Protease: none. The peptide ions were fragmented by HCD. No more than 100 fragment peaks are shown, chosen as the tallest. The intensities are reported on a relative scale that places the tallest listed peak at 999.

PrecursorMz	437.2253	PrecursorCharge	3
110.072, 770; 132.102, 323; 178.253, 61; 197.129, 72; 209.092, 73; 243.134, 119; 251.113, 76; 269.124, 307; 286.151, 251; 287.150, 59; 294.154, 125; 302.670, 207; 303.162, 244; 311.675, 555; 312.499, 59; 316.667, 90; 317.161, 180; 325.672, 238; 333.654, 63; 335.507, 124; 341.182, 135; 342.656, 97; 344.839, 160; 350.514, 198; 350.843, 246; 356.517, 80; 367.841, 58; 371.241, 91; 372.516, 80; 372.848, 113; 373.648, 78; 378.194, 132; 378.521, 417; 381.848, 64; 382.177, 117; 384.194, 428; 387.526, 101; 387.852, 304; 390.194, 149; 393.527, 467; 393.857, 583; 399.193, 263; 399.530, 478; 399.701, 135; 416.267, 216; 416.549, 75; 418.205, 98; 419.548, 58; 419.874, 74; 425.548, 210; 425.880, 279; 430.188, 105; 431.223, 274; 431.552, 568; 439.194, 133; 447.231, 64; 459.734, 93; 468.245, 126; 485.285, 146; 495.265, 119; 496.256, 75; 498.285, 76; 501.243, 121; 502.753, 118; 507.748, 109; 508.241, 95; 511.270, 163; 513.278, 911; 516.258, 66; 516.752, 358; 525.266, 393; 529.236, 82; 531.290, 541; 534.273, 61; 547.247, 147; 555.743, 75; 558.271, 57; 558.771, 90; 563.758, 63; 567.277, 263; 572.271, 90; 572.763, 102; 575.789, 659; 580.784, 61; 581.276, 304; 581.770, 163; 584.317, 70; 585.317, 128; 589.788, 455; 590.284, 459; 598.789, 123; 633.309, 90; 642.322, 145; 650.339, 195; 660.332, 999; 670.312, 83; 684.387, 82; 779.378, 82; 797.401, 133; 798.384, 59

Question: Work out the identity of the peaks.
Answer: 132.102 y1 +L; 531.290 y4 +RNE; 660.332 y5 +E; 286.151 b2 +ER; 513.278 b4 +IN; 650.339 b5 +H; 325.672 b5^2; 779.378 b6 +E; 390.194 b6^2; 468.245 b7^2 +R; 525.266 b8^2 +N; 589.788 b9^2 +E; 243.134 y2-H2O; 642.322 y5-H2O; 269.124 b2-NH3; 495.265 b4-H2O; 496.256 b4-NH3; 633.309 b5-NH3; 316.667 b5-H2O^2; 317.161 b5-NH3^2; 459.734 b7-NH3^2; 516.258 b8-H2O^2; 516.752 b8-NH3^2; 580.784 b9-H2O^2; 581.276 b9-NH3^2; 371.241 a3; 485.285 a4; 431.223 parent-H2O^3; 431.552 parent-NH3^3; 529.236 ERNE internal; 110.072 imm(H)

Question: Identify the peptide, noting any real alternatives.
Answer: ERINHERNEL (secure, 99%)

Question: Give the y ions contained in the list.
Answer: y1, y4 and y5.

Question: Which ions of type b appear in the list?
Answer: b2, b4, b5, b6, b7, b8 and b9.

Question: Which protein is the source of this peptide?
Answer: Kinetochore protein NDC80 homolog (NDC80, O14777), residues 367 to 376.